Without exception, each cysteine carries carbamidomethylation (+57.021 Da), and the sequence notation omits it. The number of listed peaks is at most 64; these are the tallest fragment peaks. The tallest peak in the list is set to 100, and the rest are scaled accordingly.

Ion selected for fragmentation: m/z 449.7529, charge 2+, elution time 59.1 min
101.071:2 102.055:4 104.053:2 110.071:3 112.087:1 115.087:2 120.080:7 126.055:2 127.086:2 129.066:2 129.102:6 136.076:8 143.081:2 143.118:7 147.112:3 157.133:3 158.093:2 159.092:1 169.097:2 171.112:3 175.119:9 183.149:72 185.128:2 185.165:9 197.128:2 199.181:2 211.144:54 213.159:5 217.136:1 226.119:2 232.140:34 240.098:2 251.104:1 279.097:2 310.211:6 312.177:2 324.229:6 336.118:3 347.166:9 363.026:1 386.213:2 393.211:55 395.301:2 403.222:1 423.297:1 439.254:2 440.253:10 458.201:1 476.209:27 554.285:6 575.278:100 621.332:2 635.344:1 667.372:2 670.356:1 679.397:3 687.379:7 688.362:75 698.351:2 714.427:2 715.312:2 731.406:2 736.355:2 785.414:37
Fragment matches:
175.119 y1
232.140 y2
347.166 y3
476.209 y4
575.278 y5
688.362 y6
785.414 y7
393.211 y7++
211.144 b2
324.229 b3
423.297 b4
667.372 b6
158.093 y1-NH3
458.201 y4-H2O
670.356 y6-H2O
183.149 a2
395.301 a4
185.165 int. IV-CO
213.159 int. IV
310.211 int. PIV
439.254 int. PIVE
554.285 int. PIVED
102.055 E immonium
112.087 R-NH3 immonium
Matches:
  LPIVEDGR, secure
Modified residues: none
Chemical formula: C39H67N11O13
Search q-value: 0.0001
Neutral mass: 897.491 Da

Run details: Digestion of the proteins employed trypsin. Spectra were recorded on Orbitrap Exploris 480 using HCD fragmentation.